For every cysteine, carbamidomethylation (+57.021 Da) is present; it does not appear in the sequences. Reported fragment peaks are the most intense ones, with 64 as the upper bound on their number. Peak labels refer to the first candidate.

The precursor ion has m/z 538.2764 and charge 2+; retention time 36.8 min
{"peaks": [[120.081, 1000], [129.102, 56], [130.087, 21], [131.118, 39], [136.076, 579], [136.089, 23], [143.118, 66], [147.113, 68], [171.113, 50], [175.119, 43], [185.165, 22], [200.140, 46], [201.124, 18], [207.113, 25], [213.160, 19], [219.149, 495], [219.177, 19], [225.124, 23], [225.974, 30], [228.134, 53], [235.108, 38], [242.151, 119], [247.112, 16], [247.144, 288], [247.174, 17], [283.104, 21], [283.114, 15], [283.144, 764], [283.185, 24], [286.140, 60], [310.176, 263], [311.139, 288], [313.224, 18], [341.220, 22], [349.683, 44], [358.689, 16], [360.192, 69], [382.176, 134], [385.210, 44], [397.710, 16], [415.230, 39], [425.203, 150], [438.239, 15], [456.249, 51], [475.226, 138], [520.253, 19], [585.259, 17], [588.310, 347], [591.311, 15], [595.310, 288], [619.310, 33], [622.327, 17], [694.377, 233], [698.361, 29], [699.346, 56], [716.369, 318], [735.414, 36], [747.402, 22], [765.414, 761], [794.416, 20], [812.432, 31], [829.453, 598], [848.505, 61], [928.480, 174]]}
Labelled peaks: {"147.113": "y1", "310.176": "y2", "425.203": "y3", "595.310": "y5", "694.377": "y6", "765.414": "y7", "928.480": "y8", "311.139": "b2", "382.176": "b3", "129.102": "y1-H2O", "130.087": "y1-NH3", "747.402": "y7-H2O", "520.253": "b5-H2O", "283.144": "a2", "143.118": "int. AV-CO", "171.113": "int. AV", "207.113": "int. YA-CO", "228.134": "int. AVG", "235.108": "int. YA", "286.140": "int. GID", "341.220": "int. AVGI", "385.210": "int. VGID", "120.081": "immonium F", "136.076": "immonium Y"}
Likeliest peptide: FYAVGIDYK [almost certain, 99%]
Modifications: none
Mass error: -0.3 ppm
Bond coverage: 7 of 8
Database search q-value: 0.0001
Precursor neutral mass: 1074.538 Da
Order not shown by the fragments: G5-I6
Probable co-eluting peptide: FVLQIDNAR [z=2] - y1 175.119, b2 247.144, y4 475.226, y5 588.310, y6 716.369, y7 829.453

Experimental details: Source organism: Scophthalmus maximus. Sample details: material: liver lipid droplets; time: 48 hours post-injection; treatment: PBS injection (control). Digested with trypsin. Mass spectrometer Q Exactive HF, fragmentation HCD.